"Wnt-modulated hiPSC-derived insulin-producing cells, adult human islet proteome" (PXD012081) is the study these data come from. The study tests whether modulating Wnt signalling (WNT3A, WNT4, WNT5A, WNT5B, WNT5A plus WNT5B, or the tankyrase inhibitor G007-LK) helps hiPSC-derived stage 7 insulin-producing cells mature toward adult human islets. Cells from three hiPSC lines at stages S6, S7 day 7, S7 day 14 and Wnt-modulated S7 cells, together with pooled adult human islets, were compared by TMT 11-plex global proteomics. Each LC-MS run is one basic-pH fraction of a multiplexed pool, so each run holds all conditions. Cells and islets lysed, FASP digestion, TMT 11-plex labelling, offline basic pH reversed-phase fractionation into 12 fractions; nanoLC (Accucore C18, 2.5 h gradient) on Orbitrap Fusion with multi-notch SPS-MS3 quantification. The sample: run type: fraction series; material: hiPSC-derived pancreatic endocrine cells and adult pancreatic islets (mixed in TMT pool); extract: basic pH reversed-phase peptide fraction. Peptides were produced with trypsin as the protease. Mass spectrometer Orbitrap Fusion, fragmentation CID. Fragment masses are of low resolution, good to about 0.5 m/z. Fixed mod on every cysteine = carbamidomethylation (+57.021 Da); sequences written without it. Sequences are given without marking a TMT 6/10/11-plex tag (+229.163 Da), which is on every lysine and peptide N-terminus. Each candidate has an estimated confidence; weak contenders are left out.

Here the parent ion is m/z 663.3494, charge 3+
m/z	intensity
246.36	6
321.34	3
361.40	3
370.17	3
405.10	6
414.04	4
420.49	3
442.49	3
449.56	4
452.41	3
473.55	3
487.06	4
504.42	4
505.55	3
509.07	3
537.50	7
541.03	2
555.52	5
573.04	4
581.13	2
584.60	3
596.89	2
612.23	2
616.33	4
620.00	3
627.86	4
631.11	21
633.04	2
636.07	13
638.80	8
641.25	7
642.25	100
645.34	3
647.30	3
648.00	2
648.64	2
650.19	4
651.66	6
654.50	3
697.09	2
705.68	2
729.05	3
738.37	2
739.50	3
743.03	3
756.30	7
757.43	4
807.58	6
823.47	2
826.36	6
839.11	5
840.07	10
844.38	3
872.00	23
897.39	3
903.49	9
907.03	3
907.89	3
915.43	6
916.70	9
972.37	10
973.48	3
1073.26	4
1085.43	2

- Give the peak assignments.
  m/z 641.25: y5
m/z 756.30: y6 +D
m/z 903.49: y7 +M(+15.99)
m/z 616.33: y11++
m/z 823.47: y15++
m/z 555.52: b3 +IVL
m/z 844.38: b6 +TTS
m/z 915.43: b7 +A
m/z 972.37: b8 +G
m/z 743.03: b12++
m/z 807.58: b13++ +E
m/z 872.00: b14++ +E
m/z 973.48: b8 iso1

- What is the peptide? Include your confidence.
  IVLTTSAGIM(+15.99)DHEEAR (confidence 99%)